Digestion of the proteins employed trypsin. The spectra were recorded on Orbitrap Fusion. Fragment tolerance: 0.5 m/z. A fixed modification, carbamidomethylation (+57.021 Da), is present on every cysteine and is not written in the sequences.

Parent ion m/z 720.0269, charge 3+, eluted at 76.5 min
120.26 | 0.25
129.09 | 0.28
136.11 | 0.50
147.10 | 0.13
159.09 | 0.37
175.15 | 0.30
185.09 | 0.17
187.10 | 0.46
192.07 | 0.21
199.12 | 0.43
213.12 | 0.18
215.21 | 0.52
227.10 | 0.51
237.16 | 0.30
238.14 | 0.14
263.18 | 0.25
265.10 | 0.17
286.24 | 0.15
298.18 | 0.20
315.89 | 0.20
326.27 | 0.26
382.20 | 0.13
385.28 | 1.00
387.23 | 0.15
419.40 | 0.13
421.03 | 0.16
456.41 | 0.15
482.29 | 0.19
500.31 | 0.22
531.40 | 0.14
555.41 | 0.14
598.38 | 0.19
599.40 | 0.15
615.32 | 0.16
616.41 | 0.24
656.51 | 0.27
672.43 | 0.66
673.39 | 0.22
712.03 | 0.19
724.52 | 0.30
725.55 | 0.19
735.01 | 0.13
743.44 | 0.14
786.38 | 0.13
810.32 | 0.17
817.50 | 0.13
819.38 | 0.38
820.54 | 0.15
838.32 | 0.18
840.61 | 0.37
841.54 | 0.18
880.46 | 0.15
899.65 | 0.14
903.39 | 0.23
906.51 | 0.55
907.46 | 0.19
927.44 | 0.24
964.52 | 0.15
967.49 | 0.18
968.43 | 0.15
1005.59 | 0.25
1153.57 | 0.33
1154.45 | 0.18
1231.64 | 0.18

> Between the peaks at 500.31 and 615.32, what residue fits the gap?
The peaks are 115.01 apart, matching aspartate (D) with residue mass 115.03.

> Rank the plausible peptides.
* DKVLDTPSAPEVSFGDDPLR	99%

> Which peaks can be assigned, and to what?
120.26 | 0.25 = immonium F
129.09 | 0.28 = ?
136.11 | 0.50 = ?
147.10 | 0.13 = ?
159.09 | 0.37 = ?
175.15 | 0.30 = y(1)
185.09 | 0.17 = ?
187.10 | 0.46 = ?
192.07 | 0.21 = ?
199.12 | 0.43 = ?
213.12 | 0.18 = ?
215.21 | 0.52 = ?
227.10 | 0.51 = b(2)-NH3
237.16 | 0.30 = ?
238.14 | 0.14 = ?
263.18 | 0.25 = ?
265.10 | 0.17 = ?
286.24 | 0.15 = b(5)++
298.18 | 0.20 = ?
315.89 | 0.20 = ?
326.27 | 0.26 = ?
382.20 | 0.13 = ?
385.28 | 1.00 = y(3)
387.23 | 0.15 = ?
419.40 | 0.13 = ?
421.03 | 0.16 = ?
456.41 | 0.15 = b(4)
482.29 | 0.19 = y(4)-H2O
500.31 | 0.22 = y(4)
531.40 | 0.14 = ?
555.41 | 0.14 = ?
598.38 | 0.19 = ?
599.40 | 0.15 = ?
615.32 | 0.16 = y(5)
616.41 | 0.24 = y(11)++
656.51 | 0.27 = ?
672.43 | 0.66 = b(6) or y(6)
673.39 | 0.22 = ?
712.03 | 0.19 = ?
724.52 | 0.30 = ?
725.55 | 0.19 = ?
735.01 | 0.13 = b(14)-H2O++ or y(14)-H2O++
743.44 | 0.14 = ?
786.38 | 0.13 = ?
810.32 | 0.17 = ?
817.50 | 0.13 = ?
819.38 | 0.38 = y(7)
820.54 | 0.15 = y(7) iso1
838.32 | 0.18 = ?
840.61 | 0.37 = ?
841.54 | 0.18 = ?
880.46 | 0.15 = ?
899.65 | 0.14 = ?
903.39 | 0.23 = ?
906.51 | 0.55 = y(8)
907.46 | 0.19 = y(8) iso1
927.44 | 0.24 = ?
964.52 | 0.15 = ?
967.49 | 0.18 = ?
968.43 | 0.15 = ?
1005.59 | 0.25 = y(9)
1153.57 | 0.33 = b(11)
1154.45 | 0.18 = b(11) iso1
1231.64 | 0.18 = y(11)

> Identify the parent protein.
Poly(A) polymerase PcnA (pcnB, I7GBZ5), residues 164 to 183.

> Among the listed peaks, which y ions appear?
y1, y3, y4, y5, y7, y8, y9 and y11.

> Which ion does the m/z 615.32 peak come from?
The ion at m/z 615.32 is y(5), corresponding to the last 5 residues (DDPLR), charge 1+.

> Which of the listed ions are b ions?
b4, b5 and b11.